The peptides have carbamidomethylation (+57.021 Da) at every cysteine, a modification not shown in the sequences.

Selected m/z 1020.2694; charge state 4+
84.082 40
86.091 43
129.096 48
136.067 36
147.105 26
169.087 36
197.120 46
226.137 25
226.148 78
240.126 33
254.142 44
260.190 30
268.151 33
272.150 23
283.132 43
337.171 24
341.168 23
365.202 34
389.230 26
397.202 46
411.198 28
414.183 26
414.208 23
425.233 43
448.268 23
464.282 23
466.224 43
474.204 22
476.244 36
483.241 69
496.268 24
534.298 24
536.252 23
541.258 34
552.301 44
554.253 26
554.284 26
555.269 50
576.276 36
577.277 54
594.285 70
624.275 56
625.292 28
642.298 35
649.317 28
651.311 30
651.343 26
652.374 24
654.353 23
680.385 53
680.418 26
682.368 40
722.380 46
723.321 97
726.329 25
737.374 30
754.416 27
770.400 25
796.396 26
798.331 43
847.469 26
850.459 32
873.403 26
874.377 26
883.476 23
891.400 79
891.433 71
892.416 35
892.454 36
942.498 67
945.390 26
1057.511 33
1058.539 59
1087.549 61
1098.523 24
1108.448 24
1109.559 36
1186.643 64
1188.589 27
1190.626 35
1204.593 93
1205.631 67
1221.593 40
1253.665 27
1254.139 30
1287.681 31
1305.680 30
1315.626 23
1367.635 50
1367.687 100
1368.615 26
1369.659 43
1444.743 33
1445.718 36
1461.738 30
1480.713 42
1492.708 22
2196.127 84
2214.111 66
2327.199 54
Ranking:
#1 (pyro)-QEPKQEPAPVVEEKPAVESGTIIASIYFDFDKYEIK | very likely
Modifications: cyclisation to pyroglutamate on the N-terminus | Elemental formula: C188H285N41O60 | Error: -0.6 ppm | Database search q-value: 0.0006
Peaks accounted for:
552.301  y4
680.385  y5
942.498  y7
1057.511  y8
1204.593  y9
1367.635  y10
1480.713  y11
1253.665  y22++
466.224  b4
594.285  b5
723.321  b6
891.433  b8
1087.549  b10
2214.111  b21
2327.199  b22
534.298  y4-H2O
576.276  b5-H2O
873.403  b8-H2O
874.377  b8-NH3
649.317  b12-H2O++
1098.523  b21-H2O++
464.282  internal-PAPVV
541.258  internal-PAVESG
554.284  internal-PVVEE
651.343  internal-PKQEPA

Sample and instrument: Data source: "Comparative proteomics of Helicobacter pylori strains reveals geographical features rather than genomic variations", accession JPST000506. Sample details: organism: Helicobacter pylori. Digestion of the proteins employed trypsin.